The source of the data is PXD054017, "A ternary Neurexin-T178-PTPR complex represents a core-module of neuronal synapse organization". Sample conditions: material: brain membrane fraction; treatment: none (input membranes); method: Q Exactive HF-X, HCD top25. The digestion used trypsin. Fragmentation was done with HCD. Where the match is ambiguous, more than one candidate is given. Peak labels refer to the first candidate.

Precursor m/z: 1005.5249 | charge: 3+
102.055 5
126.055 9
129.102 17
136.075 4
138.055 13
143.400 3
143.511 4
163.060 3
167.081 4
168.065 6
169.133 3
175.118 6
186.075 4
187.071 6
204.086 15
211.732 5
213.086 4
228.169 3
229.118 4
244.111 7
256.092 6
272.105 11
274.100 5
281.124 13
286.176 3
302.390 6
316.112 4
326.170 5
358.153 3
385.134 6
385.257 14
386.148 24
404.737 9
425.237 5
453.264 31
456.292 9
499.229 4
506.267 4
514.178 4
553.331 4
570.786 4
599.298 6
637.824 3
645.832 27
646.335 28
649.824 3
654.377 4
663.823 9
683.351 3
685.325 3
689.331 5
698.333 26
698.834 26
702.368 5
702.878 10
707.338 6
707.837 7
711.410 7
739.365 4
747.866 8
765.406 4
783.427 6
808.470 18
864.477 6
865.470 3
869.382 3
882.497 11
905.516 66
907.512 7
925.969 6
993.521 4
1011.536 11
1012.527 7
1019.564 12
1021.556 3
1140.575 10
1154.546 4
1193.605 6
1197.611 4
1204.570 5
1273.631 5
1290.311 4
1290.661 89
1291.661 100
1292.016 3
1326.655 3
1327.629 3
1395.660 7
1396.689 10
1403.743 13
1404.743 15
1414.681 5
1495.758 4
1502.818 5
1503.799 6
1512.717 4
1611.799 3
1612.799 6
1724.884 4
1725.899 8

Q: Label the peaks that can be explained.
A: y1 +R (175.12) | y3 +PL (385.26) | y4 +A (456.29) | y7 +PSA (711.41) | y8 +P (808.47) | y8 2+ (404.74) | y9 +P (905.52) | y9 2+ (453.26) | y10 +N (1019.56) | y11 +C[+71.0371] (1193.61) | y12 +P (1290.66) | y12 2+ (645.83) | y13 +L (1403.74) | y13 2+ (702.37) | y14 +V (1502.82) | b6 (654.38) | b7 +E (783.43) | b8 +V (882.50) | b9 +E (1011.54) | b9 2+ (506.27) | b10 +E (1140.58) | b10 2+ (570.79) | b11 +G (1197.61) | b11 2+ (599.30) | b12 +E (1326.66) | b12 2+ (663.82) | b13 2+ +S (707.34) | b14 +V (1512.72) | b15 +V (1611.80) | b16 +L (1724.88) | y12-NH3 (1273.63) | b2-H2O (213.09) | b7-H2O (765.41) | b8-H2O (864.48) | b8-NH3 (865.47) | b9-H2O (993.52) | b13-H2O (1395.66) | b13-H2O 2+ (698.33) | b13-NH3 2+ (698.83) | b14-H2O 2+ (747.87) | a1 (102.06) | EG internal (187.07) | VK internal (228.17) | VE internal (229.12) | PC[+71.0371]-CO internal (244.11) | GES-H2O internal (256.09) | PC[+71.0371] internal (272.11) | GES internal (274.10) | SVV internal (286.18) | EEG internal (316.11) | PVE internal (326.17) | PC[+71.0371]N internal (386.15) | PVEV internal (425.24) | LPC[+71.0371]N internal (499.23) | y12 2+ isotope (646.34) | b13 2+ isotope (707.84) | b9 isotope (1012.53) | y12 isotope (1291.66) | y13 isotope (1404.74) | y14 isotope (1503.80) | b15 isotope (1612.80) | b16 isotope (1725.90)

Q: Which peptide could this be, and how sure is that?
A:
* ETVKPVEVEEGESVVLPC[+71.0371]NPPPSAAPLR: very likely

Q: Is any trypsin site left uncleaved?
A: No missed cleavages.

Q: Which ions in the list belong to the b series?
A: b6, b7, b8, b9, b10, b11, b12, b13, b14, b15 and b16.